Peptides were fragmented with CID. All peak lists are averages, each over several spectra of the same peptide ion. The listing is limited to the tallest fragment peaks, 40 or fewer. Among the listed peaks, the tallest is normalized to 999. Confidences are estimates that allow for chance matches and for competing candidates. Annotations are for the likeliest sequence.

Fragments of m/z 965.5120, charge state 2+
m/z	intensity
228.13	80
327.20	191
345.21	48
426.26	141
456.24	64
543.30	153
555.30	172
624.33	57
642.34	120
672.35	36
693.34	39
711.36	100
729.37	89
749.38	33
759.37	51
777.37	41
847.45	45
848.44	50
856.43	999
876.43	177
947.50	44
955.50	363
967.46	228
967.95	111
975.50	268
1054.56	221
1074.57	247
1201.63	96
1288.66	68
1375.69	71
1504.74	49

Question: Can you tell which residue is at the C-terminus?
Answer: Lysine, symbol K.

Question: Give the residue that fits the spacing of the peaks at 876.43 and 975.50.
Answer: The observed gap, 99.07, agrees with the residue mass of valine (V), 99.07.

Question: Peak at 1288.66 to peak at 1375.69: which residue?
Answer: Observed 87.03, residue mass 87.03, matched to serine (S).

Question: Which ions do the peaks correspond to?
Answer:
345.21	y(3)+
543.30	y(5)+
672.35	y(6)+
856.43	y(8)+
955.50	y(9)+
1054.56	y(10)+
1201.63	y(11)+
1288.66	y(12)+
1375.69	y(13)+
1504.74	y(14)+
228.13	b(2)+
327.20	b(3)+
426.26	b(4)+
555.30	b(5)+
642.34	b(6)+
729.37	b(7)+
876.43	b(8)+
975.50	b(9)+
1074.57	b(10)+
624.33	b(6)-H2O+
711.36	b(7)-H2O+
848.44	a(8)+
947.50	a(9)+
456.24	int QVVE

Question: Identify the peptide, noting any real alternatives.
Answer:
#1 VQVVESSFVVPSEPTPTK [almost certain, 99%]

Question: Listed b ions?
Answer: b2, b3, b4, b5, b6, b7, b8, b9 and b10.

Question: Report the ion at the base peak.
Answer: The peak at m/z 856.43 is assigned to y(8)+, which represents the last 8 residues (PSEPTPTK), charge 1+.

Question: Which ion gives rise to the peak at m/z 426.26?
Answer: Ion b(4)+ is the peak at m/z 426.26: the first 4 residues (VQVV), charge 1+.